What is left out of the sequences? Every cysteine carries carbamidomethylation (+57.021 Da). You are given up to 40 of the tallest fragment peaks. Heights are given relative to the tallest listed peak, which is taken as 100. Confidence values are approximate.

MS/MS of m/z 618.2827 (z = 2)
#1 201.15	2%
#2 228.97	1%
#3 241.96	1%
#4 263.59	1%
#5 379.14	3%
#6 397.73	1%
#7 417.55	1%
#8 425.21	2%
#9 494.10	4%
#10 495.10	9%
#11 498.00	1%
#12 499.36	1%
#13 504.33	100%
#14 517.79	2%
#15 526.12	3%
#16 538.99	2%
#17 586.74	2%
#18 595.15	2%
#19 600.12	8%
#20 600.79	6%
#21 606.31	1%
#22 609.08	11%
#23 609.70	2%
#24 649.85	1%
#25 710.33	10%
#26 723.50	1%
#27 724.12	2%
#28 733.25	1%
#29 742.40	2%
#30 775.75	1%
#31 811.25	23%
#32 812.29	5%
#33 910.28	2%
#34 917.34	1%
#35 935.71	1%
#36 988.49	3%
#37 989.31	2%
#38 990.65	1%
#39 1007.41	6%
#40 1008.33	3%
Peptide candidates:
#1 DLPVTSEDM(ox)GR, probability 99%
Mods: oxidation on M9
Share of listed intensity explained: 76%
Backbone bonds with an ion: 5 of 10
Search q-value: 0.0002
Protein match: Ataxin-1-like (ATXN1L, P0C7T5)
Location: 18-28
Order not shown by the fragments: D1-L2, P3-V4, S6-E7, M9-R11
Marked peaks:
y(3)+ 379.14
y(4)+ 494.10
y(9)-H2O++ 495.10
y(9)++ 504.33
b(5)+ 526.12
prec-H2O++ 609.08
y(6)+ 710.33
y(7)+ 811.25
y(7)+ 13C 812.29
y(9)+ 1007.41
y(9)+ 13C 1008.33

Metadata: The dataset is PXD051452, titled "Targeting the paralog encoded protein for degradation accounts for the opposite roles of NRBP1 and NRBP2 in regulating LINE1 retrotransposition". Species sampled: Homo sapiens. The sample: strain: MCF-7; material: cells; extract: immunoprecipitate, in-gel trypsin digest. Proteolytic enzyme: trypsin. Fragment tolerance: 0.5 m/z.